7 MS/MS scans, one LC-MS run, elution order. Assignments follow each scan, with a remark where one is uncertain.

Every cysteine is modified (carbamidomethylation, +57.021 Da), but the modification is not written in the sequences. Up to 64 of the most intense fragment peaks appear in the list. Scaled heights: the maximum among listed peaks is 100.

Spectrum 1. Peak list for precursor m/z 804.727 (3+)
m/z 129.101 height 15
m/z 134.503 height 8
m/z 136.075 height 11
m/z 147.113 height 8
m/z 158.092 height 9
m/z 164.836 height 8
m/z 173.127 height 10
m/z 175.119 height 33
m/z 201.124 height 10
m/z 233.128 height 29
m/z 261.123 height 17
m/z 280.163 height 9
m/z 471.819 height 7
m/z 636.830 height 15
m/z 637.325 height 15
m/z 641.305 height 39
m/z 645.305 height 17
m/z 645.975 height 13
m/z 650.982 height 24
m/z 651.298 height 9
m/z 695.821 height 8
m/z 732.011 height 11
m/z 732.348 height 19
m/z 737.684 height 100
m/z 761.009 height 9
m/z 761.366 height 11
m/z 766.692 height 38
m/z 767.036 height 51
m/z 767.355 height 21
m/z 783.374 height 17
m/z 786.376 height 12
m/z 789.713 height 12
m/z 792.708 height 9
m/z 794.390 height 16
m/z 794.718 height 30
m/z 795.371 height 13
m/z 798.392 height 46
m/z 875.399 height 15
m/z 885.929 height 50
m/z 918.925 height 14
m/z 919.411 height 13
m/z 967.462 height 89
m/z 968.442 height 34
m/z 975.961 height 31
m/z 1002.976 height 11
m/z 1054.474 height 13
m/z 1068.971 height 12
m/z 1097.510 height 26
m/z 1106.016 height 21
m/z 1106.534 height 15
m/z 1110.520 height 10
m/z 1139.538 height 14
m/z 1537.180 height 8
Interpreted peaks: Y immonium at 136.08 | y(1)-NH3 at 158.09 | a(2) at 173.13 | y(1) at 175.12 | b(2) at 201.12 | internal PY-CO at 233.13 | internal PY at 261.12 | b(3)-H2O at 280.16 | b(11)^2 at 636.83 | y(5) at 641.31 | b(7) at 732.35 | y(19)^3 at 737.68 | y(20)^3 at 766.69 | y(13)-NH3^2 at 783.37 | precursor-H2O^3 at 798.39 | y(15)-NH3^2 at 875.40 | b(16)^2 at 885.93 | y(16)-NH3^2 at 918.93 | y(17)-NH3^2 at 967.46 | y(17)^2 at 975.96 | b(18)^2 at 1002.98 | y(19)-NH3^2 at 1097.51 | y(19)^2 at 1106.02 | b(20)-NH3^2 at 1110.52
Candidates, best first:
- LSPYPSSPMRRPQSADAYMTR isolated at M+1: 90%
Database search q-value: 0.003; Residues whose order the peaks leave open: P3-Y4, P5-S7, P8-R11, P12-D16, A17-Y18, M19-T20

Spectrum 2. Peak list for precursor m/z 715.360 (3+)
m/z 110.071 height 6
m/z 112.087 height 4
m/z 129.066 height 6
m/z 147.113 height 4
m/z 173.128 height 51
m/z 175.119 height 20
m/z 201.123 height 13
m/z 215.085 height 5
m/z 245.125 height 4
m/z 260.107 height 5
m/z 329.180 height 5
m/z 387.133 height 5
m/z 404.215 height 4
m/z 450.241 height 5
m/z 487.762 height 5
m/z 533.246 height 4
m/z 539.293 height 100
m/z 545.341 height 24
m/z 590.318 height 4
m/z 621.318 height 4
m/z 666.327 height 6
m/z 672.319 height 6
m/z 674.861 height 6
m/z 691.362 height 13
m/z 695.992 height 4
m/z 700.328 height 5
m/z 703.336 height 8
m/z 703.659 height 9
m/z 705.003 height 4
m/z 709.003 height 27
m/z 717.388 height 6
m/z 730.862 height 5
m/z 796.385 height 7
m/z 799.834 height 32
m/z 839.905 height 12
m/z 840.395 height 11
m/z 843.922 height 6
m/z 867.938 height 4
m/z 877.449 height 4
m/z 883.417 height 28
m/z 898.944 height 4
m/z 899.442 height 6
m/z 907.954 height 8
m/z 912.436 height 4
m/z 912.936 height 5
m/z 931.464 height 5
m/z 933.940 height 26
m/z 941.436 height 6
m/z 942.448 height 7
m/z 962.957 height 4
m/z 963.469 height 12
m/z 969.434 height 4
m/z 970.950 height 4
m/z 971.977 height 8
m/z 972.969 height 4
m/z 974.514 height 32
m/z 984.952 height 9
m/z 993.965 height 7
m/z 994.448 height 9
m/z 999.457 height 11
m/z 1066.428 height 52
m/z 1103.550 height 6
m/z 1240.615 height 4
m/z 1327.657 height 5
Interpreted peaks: H immonium at 110.07 | y(1) at 147.11 | a(2) at 173.13 | b(2) at 201.12 | b(3) at 329.18 | y(3) at 404.22 | y(9)^2 at 487.76 | y(5) at 590.32 | y(6) at 691.36 | b(6) at 703.34 | y(15)^2 at 843.92 | y(8) at 877.45 | y(16)-H2O^2 at 898.94 | y(16)-NH3^2 at 899.44 | y(16)^2 at 907.95 | y(17)-H2O^2 at 962.96 | y(17)-NH3^2 at 963.47 | y(17)^2 at 971.98 | y(9) at 974.51 | y(10) at 1103.55 | y(11) at 1240.62 | y(12) at 1327.66
Candidates, best first:
- SLQQM[Oxidation]VLSHEPSVTSVQEK isolated at M+1: 99%
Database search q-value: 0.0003; Protein's organism: Mus musculus; Residues whose order the peaks leave open: S1-L2, M5-V6, S12-V13, S15-V16, Q17-E18

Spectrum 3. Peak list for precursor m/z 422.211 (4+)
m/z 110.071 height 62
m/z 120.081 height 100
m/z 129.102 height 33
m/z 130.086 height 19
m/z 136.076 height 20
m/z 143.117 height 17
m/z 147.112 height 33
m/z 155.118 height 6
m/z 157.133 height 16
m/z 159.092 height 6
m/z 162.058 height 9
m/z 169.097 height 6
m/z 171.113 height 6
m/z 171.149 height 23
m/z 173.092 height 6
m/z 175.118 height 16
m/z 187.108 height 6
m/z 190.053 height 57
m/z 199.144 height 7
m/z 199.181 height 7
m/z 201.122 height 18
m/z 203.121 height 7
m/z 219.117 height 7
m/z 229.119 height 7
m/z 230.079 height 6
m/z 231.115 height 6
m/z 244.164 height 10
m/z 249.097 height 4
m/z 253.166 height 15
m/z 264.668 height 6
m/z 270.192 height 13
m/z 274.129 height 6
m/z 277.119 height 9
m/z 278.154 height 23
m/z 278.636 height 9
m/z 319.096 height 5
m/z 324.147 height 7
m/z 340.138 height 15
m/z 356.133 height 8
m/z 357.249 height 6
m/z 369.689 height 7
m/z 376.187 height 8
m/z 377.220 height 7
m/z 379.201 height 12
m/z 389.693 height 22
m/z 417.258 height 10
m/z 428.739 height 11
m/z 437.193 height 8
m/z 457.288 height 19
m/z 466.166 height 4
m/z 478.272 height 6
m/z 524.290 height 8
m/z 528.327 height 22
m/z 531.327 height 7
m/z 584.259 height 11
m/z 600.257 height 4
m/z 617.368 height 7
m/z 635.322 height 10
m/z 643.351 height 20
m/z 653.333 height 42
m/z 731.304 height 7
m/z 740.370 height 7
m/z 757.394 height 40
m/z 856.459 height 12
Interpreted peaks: H immonium at 110.07 | F immonium at 120.08 | y(1)-H2O at 129.10 | y(1)-NH3 at 130.09 | y(1) at 147.11 | W immonium at 159.09 | internal VV-CO at 171.15 | internal VV at 199.14 | internal ND at 230.08 | y(2) at 244.16 | y(5)^2 at 264.67 | b(2) at 340.14 | y(7)^2 at 379.20 | y(8)^2 at 428.74 | b(3) at 437.19 | y(4) at 457.29 | y(9)^2 at 478.27 | y(5) at 528.33 | b(4) at 584.26 | y(6) at 643.35 | b(5) at 731.30 | y(7)-NH3 at 740.37 | y(7) at 757.39 | y(8) at 856.46
Candidates, best first:
- HW[Oxidation]PFM[Oxidation]VVNDAGRPK: 50%
- H[Oxidation]WPFM[Oxidation]VVNDAGRPK: 15%
- other: 35%

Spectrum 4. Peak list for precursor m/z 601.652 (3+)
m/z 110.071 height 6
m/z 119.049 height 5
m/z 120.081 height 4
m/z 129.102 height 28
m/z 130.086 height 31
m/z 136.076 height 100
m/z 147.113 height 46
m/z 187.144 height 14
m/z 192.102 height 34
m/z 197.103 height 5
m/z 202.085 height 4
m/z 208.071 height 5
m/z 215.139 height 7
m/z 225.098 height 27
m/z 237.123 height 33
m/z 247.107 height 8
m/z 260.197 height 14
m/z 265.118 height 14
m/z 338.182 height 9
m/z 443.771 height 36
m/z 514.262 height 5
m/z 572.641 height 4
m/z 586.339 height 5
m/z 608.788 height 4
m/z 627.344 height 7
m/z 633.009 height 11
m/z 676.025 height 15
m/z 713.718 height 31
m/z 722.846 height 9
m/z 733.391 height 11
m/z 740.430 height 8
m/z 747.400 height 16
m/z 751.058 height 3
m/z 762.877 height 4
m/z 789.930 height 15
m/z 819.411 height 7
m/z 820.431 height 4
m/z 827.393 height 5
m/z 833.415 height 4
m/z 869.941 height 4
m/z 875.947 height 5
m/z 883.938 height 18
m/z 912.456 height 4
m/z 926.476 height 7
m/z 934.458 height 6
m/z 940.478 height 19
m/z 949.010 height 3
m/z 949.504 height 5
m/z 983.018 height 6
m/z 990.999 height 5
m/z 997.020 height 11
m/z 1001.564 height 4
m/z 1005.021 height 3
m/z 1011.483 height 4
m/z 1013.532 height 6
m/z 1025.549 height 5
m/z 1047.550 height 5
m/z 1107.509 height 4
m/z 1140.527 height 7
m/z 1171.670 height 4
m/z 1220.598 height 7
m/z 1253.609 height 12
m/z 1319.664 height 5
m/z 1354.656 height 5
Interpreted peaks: no ion series assigned
Candidates, best first: not identified

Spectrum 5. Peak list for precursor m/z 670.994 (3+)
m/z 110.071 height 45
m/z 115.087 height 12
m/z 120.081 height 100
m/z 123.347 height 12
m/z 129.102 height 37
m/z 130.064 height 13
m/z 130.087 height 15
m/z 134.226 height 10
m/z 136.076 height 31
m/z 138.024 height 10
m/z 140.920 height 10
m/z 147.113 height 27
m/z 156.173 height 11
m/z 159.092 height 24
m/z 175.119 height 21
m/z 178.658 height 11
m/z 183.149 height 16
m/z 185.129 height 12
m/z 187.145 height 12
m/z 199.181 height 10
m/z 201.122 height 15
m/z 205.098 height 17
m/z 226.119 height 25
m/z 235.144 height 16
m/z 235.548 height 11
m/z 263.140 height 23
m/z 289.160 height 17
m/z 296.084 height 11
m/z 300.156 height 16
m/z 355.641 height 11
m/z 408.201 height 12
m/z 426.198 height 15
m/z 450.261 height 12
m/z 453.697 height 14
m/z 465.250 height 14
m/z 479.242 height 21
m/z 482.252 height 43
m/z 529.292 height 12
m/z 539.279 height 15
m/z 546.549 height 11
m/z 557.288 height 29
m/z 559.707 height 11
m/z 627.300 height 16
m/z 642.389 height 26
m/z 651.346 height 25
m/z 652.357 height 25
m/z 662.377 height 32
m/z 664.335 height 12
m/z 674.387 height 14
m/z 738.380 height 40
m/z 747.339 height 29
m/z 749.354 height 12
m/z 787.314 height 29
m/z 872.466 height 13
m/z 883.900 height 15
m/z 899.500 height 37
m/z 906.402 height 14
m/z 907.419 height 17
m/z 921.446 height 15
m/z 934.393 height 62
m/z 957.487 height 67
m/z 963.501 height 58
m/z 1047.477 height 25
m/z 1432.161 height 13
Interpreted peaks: H immonium at 110.07 | F immonium at 120.08 | y(1)-H2O at 129.10 | y(1)-NH3 at 130.09 | y(1) at 147.11 | y(8)^2 at 482.25 | b(6) at 627.30 | y(5) at 651.35 | y(6)-CH4SO at 674.39 | y(6) at 738.38 | b(7) at 787.31 | y(8)-CH4SO at 899.50 | a(8) at 906.40 | b(8) at 934.39 | y(8) at 963.50 | b(9) at 1047.48
Candidates, best first:
- SSAMHLCFLPQSPLM[Oxidation]FK isolated at M+1: 80%
- SSAMHLCFLPQSP[Oxidation]LMFK isolated at M+1: 5%

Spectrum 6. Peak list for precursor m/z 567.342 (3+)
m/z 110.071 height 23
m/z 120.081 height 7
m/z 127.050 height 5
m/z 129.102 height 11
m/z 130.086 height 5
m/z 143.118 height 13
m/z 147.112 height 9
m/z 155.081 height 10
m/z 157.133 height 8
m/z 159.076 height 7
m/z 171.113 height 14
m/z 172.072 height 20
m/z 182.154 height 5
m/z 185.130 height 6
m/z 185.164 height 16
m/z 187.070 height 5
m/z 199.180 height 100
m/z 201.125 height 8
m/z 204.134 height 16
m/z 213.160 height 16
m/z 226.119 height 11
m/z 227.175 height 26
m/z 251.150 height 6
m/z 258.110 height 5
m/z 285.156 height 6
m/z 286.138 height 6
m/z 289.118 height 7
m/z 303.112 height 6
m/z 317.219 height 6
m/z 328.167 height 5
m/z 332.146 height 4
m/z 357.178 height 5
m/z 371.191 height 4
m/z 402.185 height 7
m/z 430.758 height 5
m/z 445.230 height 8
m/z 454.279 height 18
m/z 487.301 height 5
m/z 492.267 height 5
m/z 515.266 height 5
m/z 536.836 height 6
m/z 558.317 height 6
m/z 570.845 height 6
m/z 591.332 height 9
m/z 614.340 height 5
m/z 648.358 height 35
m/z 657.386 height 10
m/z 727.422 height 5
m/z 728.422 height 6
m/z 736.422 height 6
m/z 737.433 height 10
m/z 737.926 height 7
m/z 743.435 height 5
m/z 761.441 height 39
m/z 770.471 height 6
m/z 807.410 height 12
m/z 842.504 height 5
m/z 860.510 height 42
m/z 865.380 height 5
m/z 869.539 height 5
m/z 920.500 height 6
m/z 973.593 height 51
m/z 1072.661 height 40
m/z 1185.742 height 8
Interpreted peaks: no ion series assigned
Candidates, best first: unknown

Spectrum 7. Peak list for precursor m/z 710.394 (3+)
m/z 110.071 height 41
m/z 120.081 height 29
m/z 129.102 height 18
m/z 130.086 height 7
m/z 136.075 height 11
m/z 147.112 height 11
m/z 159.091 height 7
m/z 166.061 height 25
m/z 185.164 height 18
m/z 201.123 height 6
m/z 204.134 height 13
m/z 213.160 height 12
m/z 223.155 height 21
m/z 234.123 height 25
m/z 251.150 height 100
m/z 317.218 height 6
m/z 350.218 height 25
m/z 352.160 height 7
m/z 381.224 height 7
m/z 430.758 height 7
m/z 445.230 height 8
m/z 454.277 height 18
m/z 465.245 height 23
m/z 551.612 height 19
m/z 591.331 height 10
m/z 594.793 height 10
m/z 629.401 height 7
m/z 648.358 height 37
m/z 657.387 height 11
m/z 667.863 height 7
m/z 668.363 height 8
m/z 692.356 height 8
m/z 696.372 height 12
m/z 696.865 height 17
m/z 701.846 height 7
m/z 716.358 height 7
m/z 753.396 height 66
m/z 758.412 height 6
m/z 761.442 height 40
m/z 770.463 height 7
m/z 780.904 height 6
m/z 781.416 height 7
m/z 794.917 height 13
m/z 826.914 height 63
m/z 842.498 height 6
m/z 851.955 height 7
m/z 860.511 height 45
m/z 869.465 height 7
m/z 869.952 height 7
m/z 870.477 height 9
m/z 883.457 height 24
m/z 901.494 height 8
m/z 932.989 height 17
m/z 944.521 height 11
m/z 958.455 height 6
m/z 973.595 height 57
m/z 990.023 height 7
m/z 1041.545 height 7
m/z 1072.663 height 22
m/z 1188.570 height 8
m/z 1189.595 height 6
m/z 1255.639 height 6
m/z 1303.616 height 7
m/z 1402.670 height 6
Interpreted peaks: no ion series assigned
Candidates, best first: not identified

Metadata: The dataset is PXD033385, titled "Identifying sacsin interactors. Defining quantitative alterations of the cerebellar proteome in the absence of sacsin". Species in the dataset: Homo sapiens and Mus musculus. Enzymatic digestion was performed using trypsin. How were the ions fragmented? By HCD.